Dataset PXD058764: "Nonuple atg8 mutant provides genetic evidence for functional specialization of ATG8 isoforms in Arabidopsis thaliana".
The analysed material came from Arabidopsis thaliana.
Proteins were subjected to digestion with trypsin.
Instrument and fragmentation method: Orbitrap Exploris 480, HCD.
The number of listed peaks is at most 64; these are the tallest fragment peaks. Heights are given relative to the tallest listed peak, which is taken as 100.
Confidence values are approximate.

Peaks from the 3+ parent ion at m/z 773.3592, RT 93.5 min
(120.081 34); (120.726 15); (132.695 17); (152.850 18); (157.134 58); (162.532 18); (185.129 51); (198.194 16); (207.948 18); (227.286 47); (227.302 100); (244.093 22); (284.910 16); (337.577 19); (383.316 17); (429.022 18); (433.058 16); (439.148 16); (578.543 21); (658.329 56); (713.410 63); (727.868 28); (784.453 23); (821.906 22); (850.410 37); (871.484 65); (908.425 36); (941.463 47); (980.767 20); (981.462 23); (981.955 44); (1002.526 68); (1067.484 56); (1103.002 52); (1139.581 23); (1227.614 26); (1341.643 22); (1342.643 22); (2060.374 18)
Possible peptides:
1. IAGDFDGGMLDSHMSAPVGVWR | confident
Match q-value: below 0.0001
Fragment ions:
(120.081 34) <immonium F>; (120.726 15) <unassigned>; (132.695 17) <unassigned>; (152.850 18) <unassigned>; (157.134 58) <a2>; (162.532 18) <unassigned>; (185.129 51) <b2>; (198.194 16) <unassigned>; (207.948 18) <unassigned>; (227.286 47) <unassigned>; (227.302 100) <unassigned>; (244.093 22) <internal-AGD>; (284.910 16) <unassigned>; (337.577 19) <unassigned>; (383.316 17) <unassigned>; (429.022 18) <unassigned>; (433.058 16) <unassigned>; (439.148 16) <unassigned>; (578.543 21) <unassigned>; (658.329 56) <unassigned>; (713.410 63) <y6>; (727.868 28) <y13++>; (784.453 23) <y7>; (821.906 22) <y15++>; (850.410 37) <y16++>; (871.484 65) <y8>; (908.425 36) <unassigned>; (941.463 47) <unassigned>; (980.767 20) <unassigned>; (981.462 23) <y18++>; (981.955 44) <y18++ isotope>; (1002.526 68) <y9>; (1067.484 56) <y20++>; (1103.002 52) <y21++>; (1139.581 23) <y10>; (1227.614 26) <unassigned>; (1341.643 22) <y12>; (1342.643 22) <y12 isotope>; (2060.374 18) <unassigned>